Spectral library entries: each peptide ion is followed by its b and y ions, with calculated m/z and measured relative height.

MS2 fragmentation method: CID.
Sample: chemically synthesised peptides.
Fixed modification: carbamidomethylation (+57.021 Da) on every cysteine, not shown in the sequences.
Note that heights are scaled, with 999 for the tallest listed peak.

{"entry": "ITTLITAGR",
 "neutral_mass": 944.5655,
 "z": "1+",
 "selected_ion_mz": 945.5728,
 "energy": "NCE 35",
 "mzs": [303.1775, 316.1867, 404.2252, 429.2708, 517.3093, 542.3548, 630.3933, 643.4025, 714.4396, 731.4410, 771.4611, 832.4887],
 "intensities": [157, 242, 496, 999, 330, 186, 584, 211, 588, 474, 123, 230],
 "label": ["y3", "b3", "y4", "b4", "y5", "b5", "y6", "b6", "b7", "y7", "b8", "y8"]}

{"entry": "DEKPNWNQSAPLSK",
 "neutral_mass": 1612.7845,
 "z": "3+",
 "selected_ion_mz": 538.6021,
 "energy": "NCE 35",
 "mzs": [187.0895, 222.6445, 234.1448, 245.0768, 258.1630, 292.6374, 347.2289, 365.7083, 373.1718, 385.6770, 422.7298, 442.6985, 444.2816, 470.2245, 506.7278, 515.3188, 550.2438, 584.2675, 585.7623, 602.3508, 621.3173, 634.2888, 685.3647, 690.8307, 730.4094, 734.3468, 749.8860, 770.3468, 844.4523, 884.3897, 1012.4483, 1170.5175],
 "intensities": [15, 16, 43, 202, 17, 4, 25, 138, 83, 62, 170, 378, 415, 7, 709, 522, 116, 107, 83, 999, 300, 23, 768, 37, 346, 57, 9, 149, 43, 157, 7, 5],
 "label": ["b3^2+", "y4^2+", "y2", "b2", "y5^2+", "b5^2+", "y3", "y7^2+", "b3", "b6^2+", "y8^2+", "b7^2+", "y4", "b4", "b8^2+", "y5", "b9^2+", "b5", "b10^2+", "y6", "y11^2+", "b11^2+", "y12^2+", "b12^2+", "y7", "b13^2+", "y13^2+", "b6", "y8", "b7", "b8", "b10"]}

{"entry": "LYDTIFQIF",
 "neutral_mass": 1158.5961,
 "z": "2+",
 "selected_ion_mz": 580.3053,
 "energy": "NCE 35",
 "mzs": [166.0863, 277.1547, 279.1703, 392.1816, 407.2289, 493.2293, 554.2973, 606.3134, 667.3813, 753.3818, 768.4291, 881.4404, 883.4560, 994.5244, 1046.5193],
 "intensities": [80, 277, 99, 536, 174, 63, 78, 17, 16, 29, 307, 104, 999, 440, 55],
 "label": ["y1", "b2", "y2", "b3", "y3", "b4", "y4", "b5", "y5", "b6", "y6", "b7", "y7", "b8", "y8"]}

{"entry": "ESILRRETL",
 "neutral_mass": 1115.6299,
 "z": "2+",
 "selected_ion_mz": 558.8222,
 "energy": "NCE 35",
 "mzs": [217.0819, 233.1496, 300.1792, 330.1660, 337.7008, 362.1922, 378.2298, 394.2429, 442.7511, 450.7849, 493.2749, 494.3009, 518.2933, 599.3511, 674.3944, 755.4523, 787.4785, 884.4948, 985.5425, 987.5945],
 "intensities": [18, 33, 7, 17, 10, 3, 114, 57, 423, 19, 826, 999, 122, 52, 9, 14, 4, 15, 1, 1],
 "label": ["b2", "y2", "b5^2+", "b3", "y5^2+", "y3", "b6^2+", "y6^2+", "b7^2+", "y7^2+", "b8^2+", "y8^2+", "y4", "b5", "y5", "b6", "y6", "b7", "b8", "y8"]}

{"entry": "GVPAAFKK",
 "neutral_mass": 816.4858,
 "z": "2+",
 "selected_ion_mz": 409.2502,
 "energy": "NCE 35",
 "mzs": [147.1128, 157.0972, 247.1603, 254.1499, 275.2078, 325.1870, 331.2052, 336.1974, 380.7394, 396.2242, 422.2762, 493.3133, 543.2925, 564.3504, 661.4032, 671.3875, 760.4716],
 "intensities": [10, 28, 1, 2, 1, 3, 999, 2, 13, 6, 4, 15, 7, 11, 165, 5, 1],
 "label": ["y1", "b2", "y4^2+", "b3", "y2", "b4", "y6^2+", "b7^2+", "y7^2+", "b5", "y3", "y4", "b6", "y5", "y6", "b7", "y7"]}

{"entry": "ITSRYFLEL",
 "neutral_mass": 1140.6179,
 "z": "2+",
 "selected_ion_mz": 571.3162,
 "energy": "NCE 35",
 "mzs": [215.1390, 261.1445, 302.1711, 311.1714, 374.2286, 384.7056, 441.2476, 458.2722, 464.2504, 505.7689, 514.7742, 521.2970, 621.3355, 684.3603, 768.4039, 840.4614, 881.4880, 927.4935, 1010.5306, 1028.5411],
 "intensities": [60, 86, 1, 16, 62, 11, 63, 42, 4, 999, 35, 26, 54, 19, 209, 7, 513, 146, 230, 30],
 "label": ["b2", "y2", "b3", "b5^2+", "y3", "b6^2+", "b7^2+", "b4", "y7^2+", "b8^2+", "y8^2+", "y4", "b5", "y5", "b6", "y6", "b7", "y7", "b8", "y8"]}

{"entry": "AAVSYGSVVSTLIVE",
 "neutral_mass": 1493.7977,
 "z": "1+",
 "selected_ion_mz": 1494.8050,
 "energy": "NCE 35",
 "mzs": [492.2453, 549.2667, 574.3447, 636.2988, 661.3767, 735.3672, 760.4451, 834.4356, 859.5135, 921.4677, 946.5455, 1003.5670, 1022.5153, 1135.5994, 1166.6304, 1248.6835, 1253.6624, 1347.7518, 1352.7307, 1423.7679],
 "intensities": [5, 16, 4, 10, 8, 74, 34, 164, 31, 47, 6, 16, 79, 261, 61, 999, 27, 758, 15, 4],
 "label": ["b5", "b6", "y5", "b7", "y6", "b8", "y7", "b9", "y8", "b10", "y9", "y10", "b11", "b12", "y11", "b13", "y12", "b14", "y13", "y14"]}

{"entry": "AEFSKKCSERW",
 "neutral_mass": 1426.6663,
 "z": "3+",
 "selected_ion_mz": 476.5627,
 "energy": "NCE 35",
 "mzs": [181.1028, 201.0870, 205.0972, 282.1448, 346.1923, 348.1554, 361.1983, 369.1554, 426.2076, 433.2029, 490.2408, 497.2504, 534.2449, 540.7664, 563.2824, 577.2729, 614.3006, 678.8219, 691.3774, 737.3035, 851.4080, 865.3985, 938.4400, 993.4935],
 "intensities": [6, 125, 42, 5, 15, 31, 41, 36, 26, 68, 25, 45, 8, 250, 16, 38, 999, 54, 22, 27, 1, 14, 1, 1],
 "label": ["y2^2+", "b2", "y1", "b5^2+", "b6^2+", "b3", "y2", "y5^2+", "b7^2+", "y6^2+", "y3", "y7^2+", "b9^2+", "y8^2+", "b5", "y4", "y9^2+", "y10^2+", "b6", "y5", "b7", "y6", "b8", "y7"]}

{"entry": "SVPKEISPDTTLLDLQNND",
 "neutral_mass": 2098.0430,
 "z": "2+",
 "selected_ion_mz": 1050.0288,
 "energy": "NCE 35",
 "mzs": [362.1306, 412.2554, 477.2505, 490.1892, 541.2980, 578.2982, 603.2733, 634.8403, 654.3821, 691.3823, 718.3002, 741.4141, 748.8958, 805.4378, 831.3843, 838.4669, 869.4671, 908.4521, 926.4885, 944.4683, 953.4938, 956.9786, 983.5100, 1006.5128, 1054.5415, 1146.5637, 1155.5892, 1261.5907, 1268.6732, 1358.6434, 1381.7573, 1445.6754, 1496.7843, 1558.7595, 1609.8683, 1687.8021, 1737.9269, 1815.8971, 1851.9698, 1912.9498],
 "intensities": [10, 2, 1, 20, 10, 1, 26, 1, 53, 2, 25, 45, 3, 5, 34, 3, 20, 6, 18, 31, 23, 999, 33, 8, 1, 19, 24, 3, 40, 134, 86, 92, 45, 6, 28, 8, 20, 1, 1, 3],
 "label": ["y3", "b4", "b9^2+", "y4", "b5", "b11^2+", "y5", "b12^2+", "b6", "b13^2+", "y6", "b7", "b14^2+", "b15^2+", "y7", "b8", "b16^2+", "y16^2+", "b17^2+", "y8", "b9", "y17^2+", "b18^2+", "y18^2+", "b10", "y10", "b11", "y11", "b12", "y12", "b13", "y13", "b14", "y14", "b15", "y15", "b16", "y16", "b17", "y17"]}

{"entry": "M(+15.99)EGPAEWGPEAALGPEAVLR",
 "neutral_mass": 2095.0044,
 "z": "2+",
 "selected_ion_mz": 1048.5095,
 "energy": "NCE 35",
 "mzs": [334.1067, 387.2714, 431.1595, 458.3085, 498.7955, 502.1966, 563.3168, 587.3511, 631.2392, 640.3539, 684.4039, 733.3936, 741.4254, 797.9149, 817.3185, 854.5094, 874.3400, 881.9598, 910.4705, 925.5466, 971.3928, 974.9918, 996.5837, 1100.4353, 1125.6262, 1171.4724, 1222.6790, 1242.5095, 1279.7004, 1355.5936, 1412.6151, 1465.7798, 1509.6678, 1594.8224, 1638.7104, 1665.8595, 1709.7476, 1762.9122, 1808.8159, 1819.9337, 1921.9000, 1948.9763],
 "intensities": [7, 20, 2, 47, 2, 29, 4, 9, 72, 6, 214, 16, 704, 13, 193, 330, 112, 186, 245, 322, 15, 25, 140, 43, 21, 95, 475, 117, 999, 228, 83, 512, 2, 129, 16, 11, 21, 27, 24, 9, 46, 4],
 "label": ["b3", "y3", "b4", "y4", "y10^2+", "b5", "y11^2+", "y5", "b6", "y13^2+", "y6", "y14^2+", "y7", "y15^2+", "b7", "y8", "b8", "y17^2+", "y18^2+", "y9", "b9", "y19^2+", "y10", "b10", "y11", "b11", "y12", "b12", "y13", "b13", "b14", "y14", "b15", "y15", "b16", "y16", "b17", "y17", "b18", "y18", "b19", "y19"]}

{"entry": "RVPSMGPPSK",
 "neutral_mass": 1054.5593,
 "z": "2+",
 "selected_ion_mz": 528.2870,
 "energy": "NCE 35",
 "mzs": [234.1448, 243.1396, 256.1768, 286.1547, 314.6654, 331.1976, 352.1758, 353.2296, 363.1918, 400.7022, 411.7182, 428.2504, 440.2616, 450.2364, 455.2342, 485.2718, 571.3021, 616.3123, 628.3235, 703.3444, 725.3763, 800.3971, 822.4291, 899.4655, 909.4611],
 "intensities": [32, 5, 157, 23, 177, 359, 6, 22, 90, 39, 213, 436, 91, 28, 64, 379, 286, 86, 931, 33, 999, 351, 25, 123, 354],
 "label": ["y2", "y5^2+", "b2", "b5^2+", "b6^2+", "y3", "y7^2+", "b3", "b7^2+", "y8^2+", "b8^2+", "y4", "b4", "y9^2+", "b9^2+", "y5", "b5", "y6", "b6", "y7", "b7", "y8", "b8", "y9", "b9"]}